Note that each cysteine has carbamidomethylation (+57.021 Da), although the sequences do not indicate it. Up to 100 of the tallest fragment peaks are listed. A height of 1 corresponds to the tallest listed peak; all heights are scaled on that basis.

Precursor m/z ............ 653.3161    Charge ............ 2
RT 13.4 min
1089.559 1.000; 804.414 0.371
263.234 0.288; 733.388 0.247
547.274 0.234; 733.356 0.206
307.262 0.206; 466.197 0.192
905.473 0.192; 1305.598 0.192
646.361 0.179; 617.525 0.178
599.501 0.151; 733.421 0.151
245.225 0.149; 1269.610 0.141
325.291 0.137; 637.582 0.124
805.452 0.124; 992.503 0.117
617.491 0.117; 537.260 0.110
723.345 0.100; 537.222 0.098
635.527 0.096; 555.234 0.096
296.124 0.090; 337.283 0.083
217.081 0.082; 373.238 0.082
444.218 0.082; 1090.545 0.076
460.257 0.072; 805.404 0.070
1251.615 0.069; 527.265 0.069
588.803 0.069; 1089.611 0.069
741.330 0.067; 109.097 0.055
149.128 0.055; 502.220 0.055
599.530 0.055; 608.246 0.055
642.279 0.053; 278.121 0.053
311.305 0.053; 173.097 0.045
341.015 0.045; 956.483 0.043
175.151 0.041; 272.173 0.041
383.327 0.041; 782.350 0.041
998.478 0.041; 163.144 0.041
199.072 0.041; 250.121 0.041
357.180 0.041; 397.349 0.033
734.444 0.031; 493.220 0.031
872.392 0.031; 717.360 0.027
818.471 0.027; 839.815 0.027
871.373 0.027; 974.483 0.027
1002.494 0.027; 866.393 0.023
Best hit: ESPSTASVSSTPR 99%
Modified residues: none | Monoisotopic mass: 1304.6208 Da | Error: -2.4 ppm | Explained intensity: 45% | Bonds covered: 10 of 12 | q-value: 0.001
Peaks accounted for: 173.097 internal TA | 199.072 b2-H2O+ | 217.081 b2+ | 272.173 y2+ | 296.124 b3-H2O+ | 357.180 internal PSTA | 444.218 y9-H2O++ | 460.257 y4+ | 502.220 b5+ | 547.274 y5+ | 555.234 b6-H2O+ | 588.803 y12++ | 642.279 b7-H2O+ | 646.361 y6+ | 733.388 y7+ | 741.330 b8-H2O+ | 804.414 y8+ | 805.404 y8+ isotope | 905.473 y9+ | 974.483 y10-H2O+ | 992.503 y10+ | 1089.559 y11+ | 1090.545 y11+ isotope

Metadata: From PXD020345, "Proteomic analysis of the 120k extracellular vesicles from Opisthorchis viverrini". organism=Opisthorchis viverrini. Experimental condition: material: 120k extracellular vesicles from adult worm excretory/secretory products; medium: RPMI 1640 with 1% glucose; extract: intravesicular cargo proteins (sonication release); fraction: gel slice 1. Protease for the digest: trypsin. The instrument used was TripleTOF 6600.